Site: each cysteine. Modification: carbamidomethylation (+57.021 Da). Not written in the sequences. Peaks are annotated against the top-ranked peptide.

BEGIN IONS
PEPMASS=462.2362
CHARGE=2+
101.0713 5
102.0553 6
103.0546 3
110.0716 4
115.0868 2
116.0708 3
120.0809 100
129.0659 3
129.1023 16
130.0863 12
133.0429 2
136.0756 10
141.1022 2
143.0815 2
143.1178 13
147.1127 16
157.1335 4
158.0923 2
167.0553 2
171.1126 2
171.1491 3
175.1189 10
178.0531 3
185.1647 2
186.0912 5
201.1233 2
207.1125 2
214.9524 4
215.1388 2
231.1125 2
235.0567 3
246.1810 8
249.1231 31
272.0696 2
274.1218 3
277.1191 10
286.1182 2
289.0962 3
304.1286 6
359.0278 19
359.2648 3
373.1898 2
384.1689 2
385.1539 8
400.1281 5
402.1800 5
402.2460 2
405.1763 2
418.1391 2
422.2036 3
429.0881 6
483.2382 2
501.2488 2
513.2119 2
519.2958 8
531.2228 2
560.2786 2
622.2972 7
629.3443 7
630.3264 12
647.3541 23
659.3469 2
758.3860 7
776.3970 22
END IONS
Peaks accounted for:
147.1127  y1 +K
246.1810  y2 +V
359.2648  y3 +L
519.2958  y4 +C
647.3541  y5 +Q
776.3970  y6 +E
277.1191  b2 +FE
405.1763  b3 +Q
129.1023  y1-18
130.0863  y1-17
630.3264  y5-17
758.3860  y6-18
249.1231  a2
274.1218  int(CL)
289.0962  int(QC)
373.1898  int(CLV)
400.1281  int(EQC-18)
402.1800  int(QCL)
418.1391  int(EQC)
501.2488  int(QCLV)
531.2228  int(EQCL)
101.0713  imm Q
102.0553  imm E
120.0809  imm F
133.0429  imm C(cam)
Ranking:
* FEQCLVK (confidence 0.99)
Mods: only the fixed ones
Elemental formula: C41H66N10O12S
Calculated mass: 922.4582 Da
Precursor error: -0.4 ppm
Matched intensity: 66%
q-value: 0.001
Measured neutral mass: 922.458 Da

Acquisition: The sample was obtained from Nicotiana benthamiana. Sample details: material: leaf; extract: streptavidin-enriched biotinylated proteins; treatment: biotin labelling; method: Q Exactive HF, top7; pooled peak list. The peptides come from proteins digested with trypsin. Multiply charged fragments may be listed at their singly charged m/z, since the data were charge-deconvoluted.